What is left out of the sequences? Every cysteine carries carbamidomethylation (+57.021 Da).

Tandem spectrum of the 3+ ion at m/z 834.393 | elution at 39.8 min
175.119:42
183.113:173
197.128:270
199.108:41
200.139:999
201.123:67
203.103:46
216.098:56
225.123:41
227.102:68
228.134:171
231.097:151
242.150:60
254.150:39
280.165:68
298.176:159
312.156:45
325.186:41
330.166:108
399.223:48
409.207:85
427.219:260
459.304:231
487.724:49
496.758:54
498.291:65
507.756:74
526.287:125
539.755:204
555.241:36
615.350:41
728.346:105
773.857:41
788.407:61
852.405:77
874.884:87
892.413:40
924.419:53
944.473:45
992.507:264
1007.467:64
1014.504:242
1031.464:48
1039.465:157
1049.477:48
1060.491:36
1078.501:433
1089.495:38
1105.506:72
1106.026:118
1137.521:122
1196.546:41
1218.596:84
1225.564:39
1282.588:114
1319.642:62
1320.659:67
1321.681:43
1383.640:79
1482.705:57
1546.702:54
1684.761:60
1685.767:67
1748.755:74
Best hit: NIPVTEVSDYTGFPEM(ox)MDGRVK
Assignment confidence: 0.50
Lower-ranked matches: NIPVTEVSDYTGFPEMM(ox)DGRVK [0.45]
From protein: Bifunctional purine biosynthesis protein PurH (purH, B6ENA8); Position in protein: 48-69
Assigned peaks under the best match:
int VT-H2O: 183.113
int PV: 197.128
int PE-CO: 199.108
a2: 200.139
int VT: 201.123
int TE-CO: 203.103
int PE: 227.102
b2: 228.134
int TE: 231.097
int PVT-H2O: 280.165
int PVT: 298.176
int VTE-H2O: 312.156
b3: 325.186
int VTE: 330.166
int PVTE: 427.219
y4: 459.304
y9-CH4SO++: 507.756
int PVTEV: 526.287
y9++: 539.755
y13++: 773.857
y7-CH4SO: 788.407
y7: 852.405
y15++: 874.884
y16++: 924.419
y18-CH4SO++: 1007.467
y9-CH4SO: 1014.504
y18++: 1039.465
y9-H2O: 1060.491
y9: 1078.501
y20++: 1137.521
y11-CH4SO: 1218.596
y10: 1225.564
y11: 1282.588
y12-CH4SO: 1319.642
y12: 1383.640
y13-CH4SO: 1482.705
y13: 1546.702
y15-CH4SO: 1684.761
y15-CH4SO 13C: 1685.767
y15: 1748.755

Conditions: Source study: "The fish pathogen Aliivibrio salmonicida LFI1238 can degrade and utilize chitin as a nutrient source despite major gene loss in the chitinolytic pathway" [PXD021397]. Taxon: Aliivibrio salmonicida LFI1238. The sample: strain: LFI1238; medium: minimal medium with 1% beta-chitin as sole carbon source; time: mid-exponential phase. For digestion, trypsin was used. Precursors were fragmented using HCD; instrument: Q Exactive.